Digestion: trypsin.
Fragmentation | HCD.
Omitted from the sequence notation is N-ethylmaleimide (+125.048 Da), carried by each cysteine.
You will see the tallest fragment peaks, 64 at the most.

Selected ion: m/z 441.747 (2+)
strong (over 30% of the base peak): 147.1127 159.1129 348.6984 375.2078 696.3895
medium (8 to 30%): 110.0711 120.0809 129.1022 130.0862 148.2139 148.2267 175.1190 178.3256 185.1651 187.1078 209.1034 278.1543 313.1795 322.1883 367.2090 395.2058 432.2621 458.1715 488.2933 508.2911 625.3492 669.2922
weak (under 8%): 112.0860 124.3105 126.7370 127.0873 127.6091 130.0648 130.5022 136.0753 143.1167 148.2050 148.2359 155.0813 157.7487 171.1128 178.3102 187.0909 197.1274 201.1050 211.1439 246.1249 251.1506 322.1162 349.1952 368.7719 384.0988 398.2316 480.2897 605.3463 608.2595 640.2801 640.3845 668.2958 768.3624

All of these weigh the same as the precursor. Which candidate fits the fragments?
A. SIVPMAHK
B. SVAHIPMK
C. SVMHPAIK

B, peptide SVAHIPMK. Ion matches (b and y): 2 for A, 13 for B and 5 for C.

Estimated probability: 99%
Ion assignments: 147.1127 is y1, 278.1543 is y2, 375.2078 is y3, 488.2933 is y4, 625.3492 is y5, 313.1795 is y5 2+, 696.3895 is y6, 348.6984 is y6 2+, 398.2316 is y7 2+, 187.1078 is b2, 395.2058 is b4, 508.2911 is b5, 605.3463 is b6, 129.1022 is y1-H2O, 130.0862 is y1-NH3, 159.1129 is a2, 367.2090 is a4, 171.1128 is int VA, 209.1034 is int AH, 211.1439 is int IP, 251.1506 is int HI, 322.1883 is int AHI, 110.0711 is imm. H